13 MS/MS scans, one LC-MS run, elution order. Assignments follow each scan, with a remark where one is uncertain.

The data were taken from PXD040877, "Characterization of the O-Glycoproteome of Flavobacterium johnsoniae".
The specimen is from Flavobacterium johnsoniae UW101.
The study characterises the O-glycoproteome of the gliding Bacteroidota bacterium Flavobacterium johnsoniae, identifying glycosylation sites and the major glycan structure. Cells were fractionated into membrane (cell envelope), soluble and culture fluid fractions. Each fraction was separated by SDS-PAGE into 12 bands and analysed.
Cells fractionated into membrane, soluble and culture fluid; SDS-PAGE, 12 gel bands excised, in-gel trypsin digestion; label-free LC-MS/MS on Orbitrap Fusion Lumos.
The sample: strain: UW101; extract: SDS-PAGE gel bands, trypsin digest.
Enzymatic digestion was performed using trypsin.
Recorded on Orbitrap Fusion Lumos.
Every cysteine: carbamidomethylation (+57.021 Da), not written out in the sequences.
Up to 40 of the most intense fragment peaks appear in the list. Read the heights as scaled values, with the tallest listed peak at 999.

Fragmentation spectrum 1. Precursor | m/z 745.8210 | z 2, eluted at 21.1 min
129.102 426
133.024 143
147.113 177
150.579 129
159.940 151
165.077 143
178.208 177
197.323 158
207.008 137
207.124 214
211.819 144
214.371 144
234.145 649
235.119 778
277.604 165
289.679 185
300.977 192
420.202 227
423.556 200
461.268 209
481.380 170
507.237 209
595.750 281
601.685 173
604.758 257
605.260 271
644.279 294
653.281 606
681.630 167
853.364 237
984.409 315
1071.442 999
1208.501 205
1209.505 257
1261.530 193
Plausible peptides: {"ANPHSMGAW[Dioxidation]SADSK": "55%", "something unlisted": "45%"}
Observed mass: 1489.627 Da
Explained peaks: 129.102: y1-H2O, 147.113: y1, 207.124: PH-CO internal, 234.145: y2, 235.119: PH internal, 420.202: b4, 507.237: b5, 595.750: y11-H2O 2+, 604.758: y11 2+, 605.260: y11 2+ isotope, 644.279: y12-H2O 2+, 653.281: y12 2+, 853.364: y8, 984.409: b9, 1071.442: b10, 1208.501: y11, 1209.505: y11 isotope

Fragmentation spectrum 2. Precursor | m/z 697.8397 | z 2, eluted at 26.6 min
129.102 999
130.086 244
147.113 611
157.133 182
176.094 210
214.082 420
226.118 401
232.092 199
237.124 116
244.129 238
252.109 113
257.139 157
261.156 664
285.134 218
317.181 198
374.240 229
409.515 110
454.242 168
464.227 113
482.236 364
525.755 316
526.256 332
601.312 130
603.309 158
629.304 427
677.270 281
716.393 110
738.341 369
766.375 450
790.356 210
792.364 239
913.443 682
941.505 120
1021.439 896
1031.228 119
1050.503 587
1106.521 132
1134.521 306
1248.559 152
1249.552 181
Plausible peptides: {"SSGIHFYNDLNK": "99%"}
Formula: C62H91N17O20
From protein: YD repeat protein (Fjoh_0606, A5FMC0)
Protein positions: 429-440
Observed mass: 1393.665 Da
Explained peaks: 129.102: y1-H2O, 130.086: y1-NH3, 147.113: y1, 214.082: b3-H2O, 232.092: b3, 244.129: y2-NH3, 257.139: HF-CO internal, 261.156: y2, 285.134: HF internal, 374.240: y3, 454.242: a5, 464.227: b5-H2O, 482.236: b5, 525.755: y8 2+, 526.256: y8 2+ isotope, 601.312: a6, 603.309: y5, 629.304: b6, 766.375: y6, 792.364: b7, 913.443: y7, 1021.439: b9, 1050.503: y8, 1106.521: a10, 1134.521: b10, 1248.559: b11, 1249.552: b11 isotope

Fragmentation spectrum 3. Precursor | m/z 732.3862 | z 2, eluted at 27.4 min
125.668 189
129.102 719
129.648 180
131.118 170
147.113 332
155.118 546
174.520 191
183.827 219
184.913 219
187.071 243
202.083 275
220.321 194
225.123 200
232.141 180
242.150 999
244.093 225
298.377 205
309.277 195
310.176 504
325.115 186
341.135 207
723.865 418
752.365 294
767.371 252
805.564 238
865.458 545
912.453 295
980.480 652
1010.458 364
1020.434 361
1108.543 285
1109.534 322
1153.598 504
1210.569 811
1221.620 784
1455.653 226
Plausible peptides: {"IQLQDLGNRDYK via the M+1 peak": "99%"}
Formula: C63H103N19O21
From protein: Octanoyltransferase (lipB, A5FIL6)
Protein positions: 5-16
Observed mass: 1462.758 Da (M+1 peak)
Explained peaks: 129.102: y1-H2O, 147.113: y1, 225.123: b2-NH3, 242.150: b2, 244.093: QD internal, 310.176: y2, 752.365: y6, 865.458: y7, 980.480: y8, 1108.543: y9, 1153.598: b10, 1221.620: y10

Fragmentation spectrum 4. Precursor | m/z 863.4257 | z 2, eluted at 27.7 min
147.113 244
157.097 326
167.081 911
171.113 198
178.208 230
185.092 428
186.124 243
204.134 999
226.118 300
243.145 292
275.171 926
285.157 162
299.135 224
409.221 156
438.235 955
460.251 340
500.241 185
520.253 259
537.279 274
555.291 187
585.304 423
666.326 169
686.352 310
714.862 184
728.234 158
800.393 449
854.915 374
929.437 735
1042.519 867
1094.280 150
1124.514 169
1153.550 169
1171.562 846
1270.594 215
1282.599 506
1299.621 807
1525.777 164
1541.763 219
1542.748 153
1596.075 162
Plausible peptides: {"[Acetyl]-AANKQEIENTFYAGK": "90%"}
Formula: C76H116N20O26
From protein: YD repeat protein (Fjoh_0606, A5FMC0)
Protein positions: 2114-2128
Observed mass: 1724.837 Da
Explained peaks: 147.113: y1, 157.097: a2, 167.081: b2-H2O, 185.092: b2, 186.124: y2-H2O, 204.134: y2, 243.145: NK internal, 275.171: y3, 299.135: b3, 409.221: b4-H2O, 438.235: y4, 537.279: b5-H2O, 555.291: b5, 585.304: y5, 666.326: b6-H2O, 686.352: y6, 800.393: y7, 854.915: prec-NH3 2+, 929.437: y8, 1042.519: y9, 1124.514: b10-NH3, 1153.550: y10-H2O, 1171.562: y10, 1270.594: b11-H2O, 1282.599: y11-NH3, 1299.621: y11, 1541.763: y13

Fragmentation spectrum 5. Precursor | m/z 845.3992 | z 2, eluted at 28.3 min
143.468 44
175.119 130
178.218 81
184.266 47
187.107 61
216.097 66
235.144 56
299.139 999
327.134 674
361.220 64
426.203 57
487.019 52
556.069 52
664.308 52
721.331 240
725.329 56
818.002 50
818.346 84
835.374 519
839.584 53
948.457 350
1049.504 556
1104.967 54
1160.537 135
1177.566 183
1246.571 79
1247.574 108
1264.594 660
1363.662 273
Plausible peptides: {"YYVSQTINGCE[Methyl]SVR": "90%"}
Formula: C72H112N20O25S
From protein: Regulator of chromosome condensation, RCC1 (Fjoh_1189, A5FKP6)
Protein positions: 573-586
Observed mass: 1688.784 Da
Explained peaks: 175.119: y1, 187.107: VS internal, 216.097: SQ internal, 299.139: a2, 327.134: b2, 361.220: y3, 426.203: b3, 664.308: y5, 721.331: y6, 818.346: y7-NH3, 835.374: y7, 948.457: y8, 1049.504: y9, 1160.537: y10-NH3, 1177.566: y10, 1247.574: y11-NH3, 1264.594: y11, 1363.662: y12

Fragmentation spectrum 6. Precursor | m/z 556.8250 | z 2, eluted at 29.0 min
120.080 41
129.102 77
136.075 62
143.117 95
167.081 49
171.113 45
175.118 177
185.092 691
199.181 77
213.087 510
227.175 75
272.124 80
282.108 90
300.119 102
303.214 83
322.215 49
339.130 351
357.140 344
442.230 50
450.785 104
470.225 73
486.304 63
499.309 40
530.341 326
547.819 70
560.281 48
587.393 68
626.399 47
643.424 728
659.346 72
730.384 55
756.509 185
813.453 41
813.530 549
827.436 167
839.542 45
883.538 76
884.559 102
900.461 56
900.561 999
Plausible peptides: {"[Delta:H(2)C(2)]-DASGIINIKR": "90%"}
From protein: Candidate pectin or pectate lyase Polysaccharide lyase family 1 (Fjoh_2566, A5FGT3)
Protein positions: 132-141
Observed mass: 1111.635 Da
Explained peaks: 143.117: GI-CO internal, 171.113: GI internal, 175.118: y1, 185.092: a2, 199.181: II-CO internal, 213.087: b2, 227.175: II internal, 272.124: a3, 282.108: b3-H2O, 300.119: b3, 303.214: y2, 322.215: y5 2+, 339.130: b4-H2O, 357.140: b4, 442.230: a5, 450.785: y8 2+, 470.225: b5, 486.304: y9 2+, 530.341: y4, 547.819: prec-H2O 2+, 626.399: y5-NH3, 643.424: y5, 756.509: y6, 813.530: y7, 883.538: y8-NH3, 900.561: y8

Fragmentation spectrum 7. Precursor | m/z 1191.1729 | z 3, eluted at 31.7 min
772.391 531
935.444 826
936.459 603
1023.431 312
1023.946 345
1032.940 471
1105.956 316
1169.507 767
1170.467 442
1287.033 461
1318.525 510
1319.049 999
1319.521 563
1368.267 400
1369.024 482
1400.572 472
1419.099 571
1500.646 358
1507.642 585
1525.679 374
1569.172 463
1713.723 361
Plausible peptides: {"YAAQHYTPVYSEDHATNDFYM[Oxidation]DYPDNEVAK via the M+1 peak": "75%", "YAAQ[Deamidated]HYTPVYSEDHATNDFYM[Oxidation]DYPDNEVAK": "15%"}
The extra dalton could be deamidation or an isotope peak.
From protein: RagB/SusD domain protein (Fjoh_4950, A5FA21)
Protein positions: 489-518
Observed mass: 3570.497 Da (M+1 peak)
Explained peaks for the leading candidate: 772.391: y7, 935.444: y8, 1023.431: y17 2+, 1023.946: b18-NH3 2+, 1105.956: b19 2+, 1169.507: prec-CH4SO 3+, 1318.525: b22 2+, 1419.099: y24 2+, 1500.646: y25 2+, 1507.642: y12, 1525.679: b13, 1569.172: y26 2+

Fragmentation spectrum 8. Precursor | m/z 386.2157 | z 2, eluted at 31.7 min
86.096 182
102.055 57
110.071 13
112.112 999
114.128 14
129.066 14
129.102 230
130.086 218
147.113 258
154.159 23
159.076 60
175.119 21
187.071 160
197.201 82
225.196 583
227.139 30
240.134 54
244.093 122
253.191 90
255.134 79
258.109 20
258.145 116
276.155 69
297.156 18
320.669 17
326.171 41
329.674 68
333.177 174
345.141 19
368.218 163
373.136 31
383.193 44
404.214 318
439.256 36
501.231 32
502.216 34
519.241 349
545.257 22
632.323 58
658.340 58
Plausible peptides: {"[Delta:H(2)C(2)]-ILDAGEK": "80%", "something unlisted": "20%"}
Observed mass: 770.417 Da
Explained peaks: 86.096: imm(L/I), 102.055: imm(E), 112.112: a1, 129.066: AG internal, 129.102: y1-H2O, 130.086: y1-NH3, 147.113: y1, 159.076: DA-CO internal, 187.071: DA internal, 225.196: a2, 244.093: DAG internal, 253.191: b2, 258.109: AGE internal, 258.145: y2-H2O, 276.155: y2, 333.177: y3, 368.218: b3, 373.136: DAGE internal, 404.214: y4, 439.256: b4, 501.231: y5-H2O, 502.216: y5-NH3, 519.241: y5, 632.323: y6

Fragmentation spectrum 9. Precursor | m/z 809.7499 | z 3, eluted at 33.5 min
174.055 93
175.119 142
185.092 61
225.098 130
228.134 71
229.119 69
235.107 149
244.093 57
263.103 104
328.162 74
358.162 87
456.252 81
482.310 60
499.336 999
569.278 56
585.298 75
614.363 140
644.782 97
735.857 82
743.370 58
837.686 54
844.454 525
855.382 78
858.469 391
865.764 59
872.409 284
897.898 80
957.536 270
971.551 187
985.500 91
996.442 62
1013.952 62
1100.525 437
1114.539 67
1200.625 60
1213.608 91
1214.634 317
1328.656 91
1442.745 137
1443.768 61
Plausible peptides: {"KNNVESAEIDLNE[Methyl]ITEDPVKR": "75%", "KNNVESAEIDLNEITE[Methyl]DPVKR": "10%", "something unlisted": "15%"}
The peaks do not settle the modification site.
From protein: Candidate alpha,alpha-trehalase Glycoside hydrolase family 37 (Fjoh_1262, A5FKH1)
Protein positions: 66-86
Observed mass: 2426.228 Da
Explained peaks for the leading candidate: 175.119: y1, 228.134: LN internal, 229.119: VE internal, 328.162: NNV internal, 358.162: EID internal, 456.252: b4, 482.310: y4-NH3, 499.336: y4, 585.298: b5, 614.363: y5, 735.857: b13 2+, 743.370: b7, 844.454: y7, 855.382: b8-NH3, 872.409: b8, 957.536: y8, 985.500: b9, 1100.525: b10, 1213.608: b11, 1214.634: y10, 1442.745: y12

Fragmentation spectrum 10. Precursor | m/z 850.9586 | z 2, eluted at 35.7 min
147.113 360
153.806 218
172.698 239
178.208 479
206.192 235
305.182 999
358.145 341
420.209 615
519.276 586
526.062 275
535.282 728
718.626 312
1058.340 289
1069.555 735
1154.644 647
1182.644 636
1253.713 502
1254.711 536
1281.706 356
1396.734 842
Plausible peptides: not identified
Observed mass: 1699.903 Da

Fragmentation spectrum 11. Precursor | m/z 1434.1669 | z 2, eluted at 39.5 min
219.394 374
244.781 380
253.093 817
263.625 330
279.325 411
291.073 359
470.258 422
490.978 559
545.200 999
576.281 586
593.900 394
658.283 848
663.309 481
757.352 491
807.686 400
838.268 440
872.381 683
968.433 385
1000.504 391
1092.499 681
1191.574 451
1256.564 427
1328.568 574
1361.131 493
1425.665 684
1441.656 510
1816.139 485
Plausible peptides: {"HDYEIVDGEGNVIGIVTSGTM[Oxidation]SPSMNK via the M+1 peak": "90%"}
Formula: C120H192N32O45S2
From protein: Aminomethyltransferase (gcvT, A5FGS9)
Protein positions: 295-321
Observed mass: 2866.319 Da (M+1 peak)
Explained peaks: 253.093: b2, 545.200: b4, 576.281: y5, 658.283: b5, 663.309: y6, 757.352: b6, 872.381: b7, 1092.499: y11-CH4SO, 1191.574: y12-CH4SO, 1328.568: b12, 1425.665: y14, 1441.656: b13

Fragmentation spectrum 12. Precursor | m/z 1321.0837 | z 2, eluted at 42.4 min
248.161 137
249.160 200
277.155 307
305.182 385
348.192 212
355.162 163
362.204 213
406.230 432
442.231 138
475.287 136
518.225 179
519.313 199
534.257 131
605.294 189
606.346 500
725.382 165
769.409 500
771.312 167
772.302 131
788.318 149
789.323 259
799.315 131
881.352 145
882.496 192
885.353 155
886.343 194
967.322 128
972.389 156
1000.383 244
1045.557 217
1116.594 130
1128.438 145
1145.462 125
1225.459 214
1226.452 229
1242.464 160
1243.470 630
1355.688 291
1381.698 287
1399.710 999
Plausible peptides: no confident match
Observed mass: 2640.153 Da

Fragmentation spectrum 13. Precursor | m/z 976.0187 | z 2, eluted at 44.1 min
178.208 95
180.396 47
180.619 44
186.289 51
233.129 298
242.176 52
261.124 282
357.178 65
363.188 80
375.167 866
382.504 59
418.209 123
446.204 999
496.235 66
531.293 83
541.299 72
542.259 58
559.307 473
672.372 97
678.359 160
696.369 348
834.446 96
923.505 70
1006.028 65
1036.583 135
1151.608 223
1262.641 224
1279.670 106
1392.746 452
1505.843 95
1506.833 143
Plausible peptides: {"[Delta:H(2)C(2)]-SFNAILQDIQVHPVTDK": "80%", "something unlisted": "20%"}
Observed mass: 1950.023 Da
Explained peaks: 233.129: a2, 261.124: b2, 357.178: LQD internal, 363.188: y3, 375.167: b3, 418.209: a4, 446.204: b4, 541.299: y5-H2O, 542.259: b5-NH3, 559.307: y5, 672.372: b6, 678.359: y6-H2O, 696.369: y6, 923.505: y8, 1036.583: y9, 1151.608: y10, 1262.641: y11-NH3, 1279.670: y11, 1505.843: y13, 1506.833: y13 isotope